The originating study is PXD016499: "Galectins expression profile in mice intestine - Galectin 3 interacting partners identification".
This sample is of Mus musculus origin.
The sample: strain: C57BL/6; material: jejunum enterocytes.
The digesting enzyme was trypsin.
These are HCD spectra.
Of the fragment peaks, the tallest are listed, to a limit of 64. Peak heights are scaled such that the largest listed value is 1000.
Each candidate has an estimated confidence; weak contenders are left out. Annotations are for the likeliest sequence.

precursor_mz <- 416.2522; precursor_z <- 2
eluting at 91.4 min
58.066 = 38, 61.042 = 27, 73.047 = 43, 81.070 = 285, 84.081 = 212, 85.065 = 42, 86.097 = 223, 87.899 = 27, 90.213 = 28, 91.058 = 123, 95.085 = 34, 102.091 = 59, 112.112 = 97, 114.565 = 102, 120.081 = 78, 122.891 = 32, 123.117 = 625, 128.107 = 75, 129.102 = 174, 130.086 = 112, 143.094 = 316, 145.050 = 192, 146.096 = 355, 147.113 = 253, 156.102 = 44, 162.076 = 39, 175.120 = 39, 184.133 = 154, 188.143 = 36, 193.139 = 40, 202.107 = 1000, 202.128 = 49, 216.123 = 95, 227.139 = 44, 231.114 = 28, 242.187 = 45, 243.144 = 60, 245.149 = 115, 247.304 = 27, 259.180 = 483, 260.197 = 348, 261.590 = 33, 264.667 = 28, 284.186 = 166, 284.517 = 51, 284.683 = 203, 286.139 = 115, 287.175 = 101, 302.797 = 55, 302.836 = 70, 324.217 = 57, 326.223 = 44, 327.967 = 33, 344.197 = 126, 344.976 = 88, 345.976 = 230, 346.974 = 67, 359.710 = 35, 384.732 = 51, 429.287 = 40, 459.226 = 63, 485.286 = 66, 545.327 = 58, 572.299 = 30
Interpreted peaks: 147.113: y1 +K | 260.197: y2 +I | 545.327: y5 +GLD | 287.175: b2 +[+26.0157]-LF | 344.197: b3 +G | 129.102: y1-H2O | 130.086: y1-NH3 | 242.187: y2-H2O | 112.112: a1 | 259.180: a2 | 286.139: int GLD | 84.081: imm. K-NH3 | 86.097: imm. L/I | 120.081: imm. F
Candidate sequences:
1. [+26.0157]-LFGLDIK (85%)
2. [+26.0157]-IFGLDLK (5%)
Mass alone cannot separate the I and L versions.
Modified residues: an acetaldehyde adduct on the N-terminus | Mass error: -0.4 ppm | Matched intensity: 30% | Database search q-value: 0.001 | Precursor neutral mass: 830.490 Da | Residues whose order the peaks leave open: L1-F2, L4-D5